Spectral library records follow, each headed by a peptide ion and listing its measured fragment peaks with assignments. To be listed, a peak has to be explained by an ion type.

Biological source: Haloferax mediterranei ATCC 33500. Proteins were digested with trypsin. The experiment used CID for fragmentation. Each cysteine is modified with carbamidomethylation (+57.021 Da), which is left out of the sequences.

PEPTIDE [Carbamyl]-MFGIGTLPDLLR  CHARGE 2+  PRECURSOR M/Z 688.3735
379.142/100 = b_3
884.522/79 = y_8
86.096/37 = imm(L/I)
175.053/30 = b_1
613.362/23 = y_5
147.058/19 = a_1
827.491/15 = y_7
175.120/15 = y_1
322.119/14 = b_2
997.599/14 = y_9
726.444/12 = y_6
492.219/12 = b_4
679.868/11 = p-NH3^2+
1055.621/10 = y_10 13C
1054.614/8 = y_10
745.367/8 = b_7-H2O
490.299/8 = y_9-H2O^2+
632.277/8 = b_6-H2O
Reliability: highly likely

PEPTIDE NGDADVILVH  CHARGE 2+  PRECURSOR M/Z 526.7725
172.071/100 = b_2
287.098/46 = b_3
368.230/41 = y_3
156.076/41 = y_1
144.075/36 = a_2
86.096/35 = imm(L/I)
88.038/35 = imm(D)
87.054/32 = a_1
517.771/26 = p-H2O^2+
881.483/21 = y_8
766.441/20 = y_7
580.385/17 = y_5
255.140/15 = y_2
481.311/14 = y_4
456.135/14 = b_5-NH3
695.404/10 = y_6
Reliability: almost certain